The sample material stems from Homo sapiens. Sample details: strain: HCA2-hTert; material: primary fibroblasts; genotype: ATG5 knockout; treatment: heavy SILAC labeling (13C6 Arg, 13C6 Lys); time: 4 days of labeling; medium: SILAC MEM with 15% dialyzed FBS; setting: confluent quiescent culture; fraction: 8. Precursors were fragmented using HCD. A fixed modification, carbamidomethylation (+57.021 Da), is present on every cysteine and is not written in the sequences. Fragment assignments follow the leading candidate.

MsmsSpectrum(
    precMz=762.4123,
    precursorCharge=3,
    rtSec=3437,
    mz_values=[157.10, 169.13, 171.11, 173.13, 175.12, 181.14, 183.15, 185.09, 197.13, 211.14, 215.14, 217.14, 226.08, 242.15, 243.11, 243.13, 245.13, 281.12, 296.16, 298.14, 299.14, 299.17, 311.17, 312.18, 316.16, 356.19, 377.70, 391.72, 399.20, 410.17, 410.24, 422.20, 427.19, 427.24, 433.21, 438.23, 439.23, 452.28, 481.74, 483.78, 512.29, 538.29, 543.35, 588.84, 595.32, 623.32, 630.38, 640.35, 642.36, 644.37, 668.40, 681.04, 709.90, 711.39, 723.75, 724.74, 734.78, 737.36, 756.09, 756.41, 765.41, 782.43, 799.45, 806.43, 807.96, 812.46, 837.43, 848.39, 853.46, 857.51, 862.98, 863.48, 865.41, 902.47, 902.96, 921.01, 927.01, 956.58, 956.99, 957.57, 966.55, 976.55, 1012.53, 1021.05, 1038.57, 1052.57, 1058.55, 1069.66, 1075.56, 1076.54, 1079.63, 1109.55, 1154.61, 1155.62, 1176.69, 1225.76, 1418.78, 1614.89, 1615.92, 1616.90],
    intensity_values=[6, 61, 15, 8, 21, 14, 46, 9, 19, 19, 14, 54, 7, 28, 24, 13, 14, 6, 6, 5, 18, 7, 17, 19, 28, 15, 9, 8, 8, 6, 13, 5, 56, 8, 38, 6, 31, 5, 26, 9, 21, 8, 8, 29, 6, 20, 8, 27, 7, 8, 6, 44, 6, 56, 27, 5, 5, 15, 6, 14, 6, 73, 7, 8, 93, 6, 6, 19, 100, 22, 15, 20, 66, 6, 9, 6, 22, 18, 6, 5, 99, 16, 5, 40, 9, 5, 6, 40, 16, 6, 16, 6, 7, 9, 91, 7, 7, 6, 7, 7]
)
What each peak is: y1 175.12, y2 312.18, y4 512.29, y5 640.35, y6 711.39, y6++ 356.19, y7 782.43, y7++ 391.72, y8 853.46, y8++ 427.24, y9 966.55, y9++ 483.78, y10 1079.63, y11 1176.69, y11++ 588.84, y13 1418.78, y13++ 709.90, y15 1614.89, y15++ 807.96, y19++ 1021.05, y19+++ 681.04, b2 245.13, b10 1109.55, y5-NH3 623.32, y7-NH3 765.41, y12-NH3++ 644.37, y15-NH3++ 799.45, y16-H2O++ 862.98, y16-NH3++ 863.48, y19-NH3++ 1012.53, a2 217.14, p-H2O+++ 756.41, internal-PS-CO 157.10, internal-PV-CO 169.13, internal-PI-CO 183.15, internal-PS 185.09, internal-PV 197.13, internal-PI 211.14, internal-NQ 243.11, internal-PSN-H2O 281.12, internal-PSN 299.14, internal-PVN 311.17, internal-PSNQ 427.19, internal-NQPV 439.23
Putative IDs:
* LMPSNQPVNQPILAAAQSLHR (high, 99%)
Modifications: none
Elemental formula: C99H165N31O29S
Matched intensity: 65%
Residues whose order the peaks leave open: L1-M2, P3-Q6, P7-V8, N9-Q10, S18-L19